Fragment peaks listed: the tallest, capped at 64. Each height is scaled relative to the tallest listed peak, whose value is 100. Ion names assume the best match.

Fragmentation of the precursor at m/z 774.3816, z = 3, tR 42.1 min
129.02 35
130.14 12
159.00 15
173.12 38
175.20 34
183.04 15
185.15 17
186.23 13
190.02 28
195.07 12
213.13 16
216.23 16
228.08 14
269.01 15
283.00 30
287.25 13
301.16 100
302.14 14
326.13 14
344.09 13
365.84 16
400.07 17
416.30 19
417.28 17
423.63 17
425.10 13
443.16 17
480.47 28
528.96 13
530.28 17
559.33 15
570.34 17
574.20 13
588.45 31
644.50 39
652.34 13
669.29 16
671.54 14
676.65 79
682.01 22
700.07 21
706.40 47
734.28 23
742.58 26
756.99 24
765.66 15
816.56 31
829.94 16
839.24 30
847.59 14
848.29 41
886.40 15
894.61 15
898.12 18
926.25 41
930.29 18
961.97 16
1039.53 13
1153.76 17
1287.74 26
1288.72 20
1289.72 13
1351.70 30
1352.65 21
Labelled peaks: 175.20: y1+, 734.28: y6+, 1039.53: y9+, 1153.76: y11+, 1351.70: y13+, 676.65: y13++, 848.29: y17++, 926.25: y19++, 961.97: y20++, 173.12: b2+, 301.16: b3+, 400.07: b4+, 1352.65: y13+ 13C
Candidate sequences: {"DGQVAGVGGTQPTGGPHAEVM[Oxidation]ALR": 0.90}
Mods: oxidation on M21 | Error: -0.0 ppm | Explained intensity: 32% | Bond coverage: 10 of 23 | Source protein: Riboflavin biosynthesis protein RibD (ribD, I7FD80) | Organism: Mycolicibacterium smegmatis

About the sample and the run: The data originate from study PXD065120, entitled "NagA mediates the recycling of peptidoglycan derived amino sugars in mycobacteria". The sample was taken from Mycolicibacterium smegmatis. Sample conditions: material: whole cells; medium: Middlebrook 7H9; time: mid-exponential phase (OD600 0.8); genotype: nagA deletion mutant. The protease used was trypsin. MS instrument: Orbitrap Fusion. Fragment m/z values are accurate only to about 0.5.